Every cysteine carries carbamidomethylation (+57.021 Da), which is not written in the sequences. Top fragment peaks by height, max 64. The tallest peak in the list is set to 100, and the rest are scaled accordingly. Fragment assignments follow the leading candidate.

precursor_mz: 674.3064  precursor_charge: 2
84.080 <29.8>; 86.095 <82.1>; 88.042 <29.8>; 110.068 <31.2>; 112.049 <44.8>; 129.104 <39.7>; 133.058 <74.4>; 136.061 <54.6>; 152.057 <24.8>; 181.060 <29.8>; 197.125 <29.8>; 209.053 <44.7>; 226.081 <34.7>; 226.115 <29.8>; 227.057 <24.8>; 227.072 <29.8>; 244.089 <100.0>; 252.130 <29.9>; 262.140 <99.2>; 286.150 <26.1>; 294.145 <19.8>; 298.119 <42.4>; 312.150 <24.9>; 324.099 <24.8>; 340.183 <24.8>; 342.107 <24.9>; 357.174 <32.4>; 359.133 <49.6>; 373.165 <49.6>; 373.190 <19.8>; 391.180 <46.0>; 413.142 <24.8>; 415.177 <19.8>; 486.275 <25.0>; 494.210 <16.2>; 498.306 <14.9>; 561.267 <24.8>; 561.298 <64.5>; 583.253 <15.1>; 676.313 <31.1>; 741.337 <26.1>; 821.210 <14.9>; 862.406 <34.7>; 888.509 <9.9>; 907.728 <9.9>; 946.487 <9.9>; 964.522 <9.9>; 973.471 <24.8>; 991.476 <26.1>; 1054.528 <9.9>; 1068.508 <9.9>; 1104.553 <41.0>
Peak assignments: [(262.140, "y2 +DK"), (391.180, "y3 +E"), (561.298, "y5 +GI"), (676.313, "y6 +D"), (862.406, "y7 +W"), (244.089, "b2 +DQ"), (357.174, "b3 +L"), (129.104, "y1-H2O"), (373.165, "y3-H2O"), (226.081, "b2-H2O"), (359.133, "WDG internal"), (84.080, "immonium K-NH3"), (86.095, "immonium L/I")]
Sequences that fit: {"DQLEWDGIEDK": "high"}
Mods: none
Calculated mass: 1346.5990 Da
Matched intensity: 41%
Backbone bonds with an ion: 7 of 10
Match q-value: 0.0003
From protein: Uncharacterized ABC transporter ATP-binding protein YfmR (yfmR, O06476)
Location: 561-571
Measured neutral mass: 1346.598 Da
Order not fixed by the main ion series: D1-Q2, G7-I8, D10-K11

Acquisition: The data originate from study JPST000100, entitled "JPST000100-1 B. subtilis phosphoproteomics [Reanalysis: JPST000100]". Species sampled: Bacillus subtilis. Recorded for this sample: extract: phosphopeptide enrichment. Protein digestion was performed with trypsin. Instrument of acquisition: TripleTOF 5600.